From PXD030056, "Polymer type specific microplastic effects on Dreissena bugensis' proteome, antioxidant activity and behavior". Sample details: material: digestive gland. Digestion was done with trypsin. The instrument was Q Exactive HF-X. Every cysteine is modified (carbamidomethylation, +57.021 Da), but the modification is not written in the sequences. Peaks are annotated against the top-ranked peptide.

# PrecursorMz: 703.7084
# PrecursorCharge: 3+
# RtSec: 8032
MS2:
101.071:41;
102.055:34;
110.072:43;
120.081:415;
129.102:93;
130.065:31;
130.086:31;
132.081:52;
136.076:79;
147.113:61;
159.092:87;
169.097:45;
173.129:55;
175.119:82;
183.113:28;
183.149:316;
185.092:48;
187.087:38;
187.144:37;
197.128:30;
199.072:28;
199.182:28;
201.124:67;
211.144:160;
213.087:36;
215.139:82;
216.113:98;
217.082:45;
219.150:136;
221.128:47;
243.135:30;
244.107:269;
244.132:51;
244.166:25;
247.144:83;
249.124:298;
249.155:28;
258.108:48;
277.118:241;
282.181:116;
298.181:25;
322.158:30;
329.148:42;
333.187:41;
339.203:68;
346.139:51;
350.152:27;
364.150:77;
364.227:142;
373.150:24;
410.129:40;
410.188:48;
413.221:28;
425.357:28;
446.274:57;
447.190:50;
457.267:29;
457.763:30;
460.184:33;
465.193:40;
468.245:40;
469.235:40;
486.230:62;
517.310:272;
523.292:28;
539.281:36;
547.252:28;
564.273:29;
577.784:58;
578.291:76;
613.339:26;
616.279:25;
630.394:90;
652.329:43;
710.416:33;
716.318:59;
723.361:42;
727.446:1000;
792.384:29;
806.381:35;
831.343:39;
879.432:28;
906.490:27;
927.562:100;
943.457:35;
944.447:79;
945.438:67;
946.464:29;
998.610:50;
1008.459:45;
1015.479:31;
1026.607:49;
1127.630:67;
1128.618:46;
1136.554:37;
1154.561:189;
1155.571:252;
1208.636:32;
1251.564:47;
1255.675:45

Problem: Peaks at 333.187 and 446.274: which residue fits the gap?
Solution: The step is 113.087; leucine or isoleucine (L/I) has residue mass 113.084 and matches it.

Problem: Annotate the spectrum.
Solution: 175.119 is y1 +R, 333.187 is y3 +TG, 446.274 is y4 +L, 517.310 is y5 +A, 630.394 is y6 +I, 727.446 is y7 +P, 364.227 is y7 2+, 927.562 is y9 +SI, 998.610 is y10 +A, 1127.630 is y11 +E, 244.107 is b2 +GW, 373.150 is b3 +E, 460.184 is b4 +S, 710.416 is y7-NH3, 1251.564 is b12-H2O, 216.113 is a2, 282.181 is int. PIA, 329.148 is int. QEA, 339.203 is int. PIQ, 468.245 is int. PIQE, 539.281 is int. PIQEA, 652.329 is int. PSPIQE, 101.071 is imm Q, 102.055 is imm E, 159.092 is imm W

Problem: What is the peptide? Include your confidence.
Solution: GWESPSPIQEASIPIALTGR [90%]